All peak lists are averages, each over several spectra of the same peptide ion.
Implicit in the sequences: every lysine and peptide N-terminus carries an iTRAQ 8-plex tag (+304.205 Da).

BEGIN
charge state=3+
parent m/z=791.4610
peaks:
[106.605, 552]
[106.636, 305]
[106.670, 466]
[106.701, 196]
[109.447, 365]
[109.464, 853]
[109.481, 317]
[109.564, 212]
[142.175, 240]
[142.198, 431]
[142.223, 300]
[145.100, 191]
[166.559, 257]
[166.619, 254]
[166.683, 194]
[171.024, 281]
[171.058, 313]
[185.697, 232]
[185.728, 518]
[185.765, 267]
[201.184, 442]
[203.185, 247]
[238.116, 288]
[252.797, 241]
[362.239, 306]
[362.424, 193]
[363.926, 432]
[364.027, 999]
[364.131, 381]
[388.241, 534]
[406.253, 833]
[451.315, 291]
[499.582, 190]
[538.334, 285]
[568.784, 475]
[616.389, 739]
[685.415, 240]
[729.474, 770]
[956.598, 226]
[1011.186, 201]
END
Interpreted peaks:
  451.315 y1
  538.334 y2
  685.415 y3
  406.253 b1
  616.389 b3
  729.474 b4
  956.598 b6
Interpretation: TPLLINPGTTVFEFSK
How sure: highly likely
Formula: C97[13C]14H178N24[15N]2O30
Theoretical neutral mass: 2371.3613 Da
Matched intensity: 22%
Bond coverage: 7 of 15
Order taken from the database: P2-L3, I5-N6, P7-E13

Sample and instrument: This sample is of Arabidopsis thaliana origin. The fragmentation method was HCD.